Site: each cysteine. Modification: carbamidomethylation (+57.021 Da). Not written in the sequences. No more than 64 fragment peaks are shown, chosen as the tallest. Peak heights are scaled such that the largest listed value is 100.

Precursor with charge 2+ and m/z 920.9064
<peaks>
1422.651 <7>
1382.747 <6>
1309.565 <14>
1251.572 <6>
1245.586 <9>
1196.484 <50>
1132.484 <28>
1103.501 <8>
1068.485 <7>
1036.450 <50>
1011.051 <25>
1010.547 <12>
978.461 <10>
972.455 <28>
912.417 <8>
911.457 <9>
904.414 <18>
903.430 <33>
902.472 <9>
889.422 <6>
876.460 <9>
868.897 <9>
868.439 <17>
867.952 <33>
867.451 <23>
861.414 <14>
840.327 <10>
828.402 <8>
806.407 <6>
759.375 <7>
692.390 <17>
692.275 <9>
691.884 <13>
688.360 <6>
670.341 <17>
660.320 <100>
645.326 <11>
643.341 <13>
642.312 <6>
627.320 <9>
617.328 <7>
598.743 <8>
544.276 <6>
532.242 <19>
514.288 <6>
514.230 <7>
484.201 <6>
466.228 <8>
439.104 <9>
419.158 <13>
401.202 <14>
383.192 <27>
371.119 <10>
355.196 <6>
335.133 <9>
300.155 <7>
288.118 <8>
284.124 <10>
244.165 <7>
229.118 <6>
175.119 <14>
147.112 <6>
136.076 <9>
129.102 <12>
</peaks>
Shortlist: {"MTGELICPVAM[Oxidation]ENGM[Oxidation]R": 0.90}
Elemental formula: C73H125N21O26S4
Monoisotopic mass: 1839.7987 Da
Intensity explained: 33%
Bond coverage: 6 of 15
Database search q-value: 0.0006
Stretches of unproven order: M1-E4, P8-V9, A10-M15
Ions assigned: {"175.119": "y1", "840.327": "y7", "1036.450": "y9", "1196.484": "y10", "598.743": "y10^2", "1309.565": "y11", "1422.651": "y12", "419.158": "b4", "532.242": "b5", "645.326": "b6", "972.455": "y9-CH4SO", "1132.484": "y10-CH4SO", "514.230": "b5-H2O", "627.320": "b6-H2O", "617.328": "a6", "288.118": "internal-TGE", "300.155": "internal-GEL", "401.202": "internal-TGEL"}

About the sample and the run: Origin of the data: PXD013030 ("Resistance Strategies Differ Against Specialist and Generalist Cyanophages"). Sample conditions: organism: Synechococcus; treatment: cyanophage infection. The enzyme used for digestion was trypsin. Mass spectrometer Q Exactive, fragmentation HCD.